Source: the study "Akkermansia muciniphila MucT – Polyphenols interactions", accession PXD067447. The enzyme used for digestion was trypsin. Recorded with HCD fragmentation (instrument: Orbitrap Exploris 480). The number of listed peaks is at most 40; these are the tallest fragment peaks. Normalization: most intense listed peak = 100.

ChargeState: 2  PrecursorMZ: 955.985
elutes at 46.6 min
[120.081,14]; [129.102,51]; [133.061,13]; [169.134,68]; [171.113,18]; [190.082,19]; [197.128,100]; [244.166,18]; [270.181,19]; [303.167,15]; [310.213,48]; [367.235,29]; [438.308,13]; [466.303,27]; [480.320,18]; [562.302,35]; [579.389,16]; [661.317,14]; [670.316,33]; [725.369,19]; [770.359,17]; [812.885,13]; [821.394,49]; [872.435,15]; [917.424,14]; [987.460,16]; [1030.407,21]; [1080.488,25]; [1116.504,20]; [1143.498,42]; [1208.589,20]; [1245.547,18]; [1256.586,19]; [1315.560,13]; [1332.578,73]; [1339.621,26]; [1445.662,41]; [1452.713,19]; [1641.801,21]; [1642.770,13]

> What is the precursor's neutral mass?
Neutral mass = 2 × (m/z − 1.00728) = 1909.955 Da.

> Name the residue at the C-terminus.
N = asparagine.

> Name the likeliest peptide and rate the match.
1. LGVPVISEEDFYKMIGN [secure, 99%]

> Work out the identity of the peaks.
y1 (133.06), y2 (190.08), y3 (303.17), y5 (562.30), y6 (725.37), y7 (872.44), y8 (987.46), y9 (1116.50), y10 (1245.55), y11 (1332.58), y12 (1445.66), y14^2 (821.39), b2 (171.11), b3 (270.18), b4 (367.24), b5 (466.30), b6 (579.39), y11-NH3 (1315.56), y14-NH3^2 (812.89), a5 (438.31), int(VP-CO) (169.13), int(VP) (197.13), int(PVI) (310.21), F immonium (120.08)

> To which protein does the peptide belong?
DNA ligase (ligA, B2UL69), residues 778 to 794.